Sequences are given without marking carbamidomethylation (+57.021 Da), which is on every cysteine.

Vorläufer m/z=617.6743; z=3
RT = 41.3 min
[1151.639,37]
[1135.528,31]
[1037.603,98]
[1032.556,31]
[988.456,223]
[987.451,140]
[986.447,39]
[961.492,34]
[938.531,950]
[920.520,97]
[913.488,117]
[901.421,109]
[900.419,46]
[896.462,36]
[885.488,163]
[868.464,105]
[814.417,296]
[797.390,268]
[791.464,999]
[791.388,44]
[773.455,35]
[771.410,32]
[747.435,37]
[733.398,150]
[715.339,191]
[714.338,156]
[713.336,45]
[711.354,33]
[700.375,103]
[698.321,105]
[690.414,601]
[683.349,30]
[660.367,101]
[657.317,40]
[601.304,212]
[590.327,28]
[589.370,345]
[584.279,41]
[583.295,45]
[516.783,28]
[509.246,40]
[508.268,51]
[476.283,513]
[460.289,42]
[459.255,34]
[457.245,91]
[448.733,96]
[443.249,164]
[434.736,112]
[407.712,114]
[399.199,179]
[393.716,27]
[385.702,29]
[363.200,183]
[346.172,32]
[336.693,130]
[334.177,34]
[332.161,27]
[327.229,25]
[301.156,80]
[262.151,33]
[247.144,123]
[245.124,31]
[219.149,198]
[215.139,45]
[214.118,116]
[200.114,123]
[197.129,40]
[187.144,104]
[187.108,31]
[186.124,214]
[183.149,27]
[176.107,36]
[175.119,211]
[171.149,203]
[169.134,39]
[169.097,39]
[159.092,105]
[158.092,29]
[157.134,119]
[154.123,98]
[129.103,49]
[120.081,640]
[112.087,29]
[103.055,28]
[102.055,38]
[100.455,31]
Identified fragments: {"175.119": "y1", "262.151": "y2", "363.200": "y3", "476.283": "y4", "589.370": "y5", "690.414": "y6", "791.464": "y7", "938.531": "y8", "1037.603": "y9", "1151.639": "y10", "200.114": "b1", "601.304": "b5", "301.156": "b5^2", "700.375": "b6", "814.417": "b7", "407.712": "b7^2", "913.488": "b8", "457.245": "b8^2", "158.092": "y1-NH3", "245.124": "y2-NH3", "346.172": "y3-NH3", "459.255": "y4-NH3", "773.455": "y7-H2O", "920.520": "y8-H2O", "583.295": "b5-H2O", "584.279": "b5-NH3", "683.349": "b6-NH3", "797.390": "b7-NH3", "399.199": "b7-NH3^2", "896.462": "b8-NH3", "448.733": "b8-NH3^2", "885.488": "a8", "186.124": "int(KG)", "187.144": "int(TI-CO)", "197.129": "int(TI-H2O)", "214.118": "int(VN)", "215.139": "int(TI)", "219.149": "int(VF-CO)", "247.144": "int(VF)", "112.087": "imm. R-NH3", "120.081": "imm. F"}
Proposed peptide: [Carbamyl]-RKGTDVNVFTTILTSR
Estimated confidence: probable, 85%
Other candidates: none
Modifications: carbamylation on the N-terminus | Precursor mass error: +0.0 ppm | Intensity explained: 70% | Source protein: Annexin A1 (Anxa1, P10107) | Protein positions: 213-228 | Organism: Mus musculus | Observed mass: 1850.001 Da | Residues whose order the peaks leave open: K2-D5

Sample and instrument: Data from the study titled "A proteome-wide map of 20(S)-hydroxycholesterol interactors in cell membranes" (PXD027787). Biological source: Mus musculus. The sample: strain: NIH3T3; material: cell lysate; extract: biotinylated 20(S)-hydroxycholesterol probe pulldown. The digestion used trypsin. Spectra were acquired by HCD fragmentation.